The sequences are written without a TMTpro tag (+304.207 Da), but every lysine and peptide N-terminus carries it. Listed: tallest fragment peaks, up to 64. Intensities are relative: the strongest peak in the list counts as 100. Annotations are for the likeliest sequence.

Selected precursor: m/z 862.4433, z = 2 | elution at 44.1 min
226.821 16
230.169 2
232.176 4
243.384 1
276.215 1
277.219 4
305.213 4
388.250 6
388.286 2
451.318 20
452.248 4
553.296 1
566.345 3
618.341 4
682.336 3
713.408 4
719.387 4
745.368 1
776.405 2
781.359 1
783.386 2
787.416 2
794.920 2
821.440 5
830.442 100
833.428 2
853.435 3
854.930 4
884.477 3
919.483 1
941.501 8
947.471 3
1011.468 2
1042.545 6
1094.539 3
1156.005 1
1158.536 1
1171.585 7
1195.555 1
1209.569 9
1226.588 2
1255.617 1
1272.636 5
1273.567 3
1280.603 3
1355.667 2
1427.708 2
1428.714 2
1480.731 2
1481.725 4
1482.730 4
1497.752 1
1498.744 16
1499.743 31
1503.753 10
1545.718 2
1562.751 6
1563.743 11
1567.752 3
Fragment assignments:
  451.318 y1
  566.345 y2
  713.408 y3
  884.477 y5
  941.501 y6
  1042.545 y7
  1171.585 y8
  1272.636 y9
  452.248 b1
  553.296 b2
  682.336 b3
  783.386 b4
  1011.468 b7
  1158.536 b8
  1273.567 b9
  1255.617 y9-17
  618.341 b3-64
  719.387 b4-64
  776.405 b5-64
  833.428 b6-64
  947.471 b7-64
  1094.539 b8-64
  1209.569 b9-64
  830.442 parent-64^2
  853.435 parent-18^2
  305.213 whole tag
Best hit: M(ox)TETGGNFDK - 99%
Mods: oxidation on M1
Calculated mass: 1722.8744 Da
Explained intensity: 57%
Cleavages seen: 8 of 9
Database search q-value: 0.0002
Observed mass: 1722.872 Da
Residues the ladder does not order: G6-N7

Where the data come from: Peptides were produced with trypsin as the protease. Acquisition instrument: Orbitrap Fusion Lumos.